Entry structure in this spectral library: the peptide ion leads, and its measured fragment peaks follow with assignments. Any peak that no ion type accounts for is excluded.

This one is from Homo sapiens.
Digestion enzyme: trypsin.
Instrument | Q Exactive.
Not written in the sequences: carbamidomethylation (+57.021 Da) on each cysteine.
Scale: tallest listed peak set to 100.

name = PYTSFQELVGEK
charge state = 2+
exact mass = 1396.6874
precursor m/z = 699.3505
mass=1137.578 | h=100 | id=y10; mass=1036.531 | h=46 | id=y9; mass=1300.646 | h=39 | id=y11
mass=949.499 | h=23 | id=y8; mass=233.129 | h=19 | id=a2; mass=432.246 | h=10 | id=y4
mass=674.375 | h=10 | id=y6; mass=545.331 | h=8 | id=y5; mass=333.178 | h=8 | id=y3
mass=261.124 | h=7 | id=b2; mass=362.172 | h=5 | id=b3; mass=492.212 | h=4 | id=internal-SFQE
mass=136.076 | h=3 | id=Imm-Y; mass=147.113 | h=2 | id=y1; mass=265.119 | h=2 | id=internal-YT
mass=344.161 | h=1 | id=b3-H2O; mass=120.081 | h=1 | id=Imm-F; mass=129.103 | h=1 | id=y1-H2O
Conf.: very strong, 99%

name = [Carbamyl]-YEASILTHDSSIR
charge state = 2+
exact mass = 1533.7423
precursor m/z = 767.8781
mass=928.484 | h=100 | id=y8; mass=815.399 | h=70 | id=y7; mass=1128.601 | h=67 | id=y10
mass=1199.637 | h=52 | id=y11; mass=1041.568 | h=36 | id=y9; mass=714.352 | h=30 | id=y6
mass=476.177 | h=17 | id=b4-H2O; mass=462.267 | h=13 | id=y4; mass=336.119 | h=11 | id=b2
mass=407.156 | h=10 | id=b3; mass=589.259 | h=8 | id=b5-H2O; mass=577.293 | h=8 | id=y5
mass=494.185 | h=4 | id=b4; mass=207.076 | h=4 | id=b1; mass=600.323 | h=3 | id=y11²⁺
mass=564.805 | h=3 | id=y10²⁺; mass=179.081 | h=3 | id=a1; mass=408.206 | h=2 | id=y7²⁺
mass=173.128 | h=2 | id=internal-SI-CO; mass=357.680 | h=2 | id=y6²⁺; mass=464.747 | h=1 | id=y8²⁺
mass=136.075 | h=1 | id=Imm-Y; mass=175.118 | h=1 | id=y1; mass=201.123 | h=1 | id=internal-SI
Conf.: strong, 85%

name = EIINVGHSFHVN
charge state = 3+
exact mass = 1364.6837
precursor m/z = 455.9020
mass=797.369 | h=100 | id=y7; mass=779.358 | h=69 | id=y7-H2O; mass=740.341 | h=34 | id=y6
mass=390.182 | h=32 | id=y7-H2O²⁺; mass=603.289 | h=31 | id=y5; mass=215.139 | h=22 | id=a2
mass=372.166 | h=17 | id=internal-HSF; mass=505.743 | h=16 | id=y9²⁺; mass=228.134 | h=14 | id=internal-IN
mass=399.189 | h=14 | id=y7²⁺; mass=497.231 | h=13 | id=y9-NH3²⁺; mass=369.187 | h=10 | id=y3
mass=471.236 | h=10 | id=internal-SFHV; mass=448.720 | h=9 | id=y8²⁺; mass=370.677 | h=9 | id=y6²⁺
mass=232.129 | h=8 | id=y2; mass=516.255 | h=7 | id=y4; mass=439.716 | h=6 | id=y8-H2O²⁺
mass=120.081 | h=5 | id=Imm-F; mass=133.061 | h=5 | id=y1
Conf.: very strong, 99%